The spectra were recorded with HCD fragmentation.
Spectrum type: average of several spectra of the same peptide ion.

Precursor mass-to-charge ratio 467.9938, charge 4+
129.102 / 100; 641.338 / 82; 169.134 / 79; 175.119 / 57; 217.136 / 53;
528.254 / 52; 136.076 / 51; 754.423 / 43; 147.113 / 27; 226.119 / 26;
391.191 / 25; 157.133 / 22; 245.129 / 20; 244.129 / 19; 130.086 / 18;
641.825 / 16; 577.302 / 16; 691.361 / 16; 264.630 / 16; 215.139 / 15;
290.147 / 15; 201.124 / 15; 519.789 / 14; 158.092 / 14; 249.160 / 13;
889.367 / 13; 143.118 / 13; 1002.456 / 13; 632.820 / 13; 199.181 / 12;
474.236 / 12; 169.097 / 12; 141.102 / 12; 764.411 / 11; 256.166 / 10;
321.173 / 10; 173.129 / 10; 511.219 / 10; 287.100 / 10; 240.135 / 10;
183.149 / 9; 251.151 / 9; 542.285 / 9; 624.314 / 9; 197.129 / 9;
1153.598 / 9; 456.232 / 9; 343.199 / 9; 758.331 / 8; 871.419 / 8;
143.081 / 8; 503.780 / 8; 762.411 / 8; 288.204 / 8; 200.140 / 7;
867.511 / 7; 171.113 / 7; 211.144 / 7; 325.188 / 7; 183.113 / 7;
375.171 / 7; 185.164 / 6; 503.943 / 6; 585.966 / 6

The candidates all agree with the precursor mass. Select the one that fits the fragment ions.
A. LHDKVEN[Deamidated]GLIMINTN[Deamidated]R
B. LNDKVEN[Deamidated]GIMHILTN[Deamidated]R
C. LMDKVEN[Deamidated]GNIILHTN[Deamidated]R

Best fit: C

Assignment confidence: 98%
Annotated peaks:
  158.092 y(1)-NH3
  175.119 y(1)
  217.136 a(2)
  244.129 internal DK
  245.129 b(2)
  251.151 internal LH
  264.630 y(4)++
  287.100 internal N[Deamidated]GN
  290.147 y(2)
  321.173 y(5)++
  343.199 internal DKV
  375.171 internal MDK
  391.191 y(3)
  474.236 internal MDKV
  503.943 y(13)+++
  519.789 y(9)++
  528.254 y(4)
  542.285 y(14)+++
  577.302 y(10)++
  585.966 y(15)+++
  624.314 y(5)-NH3
  632.820 y(11)-H2O++
  641.338 y(5)
  641.825 y(11)++
  691.361 y(12)++
  754.423 y(6)
  867.511 y(7)
  1002.456 b(9)
  1153.598 y(10)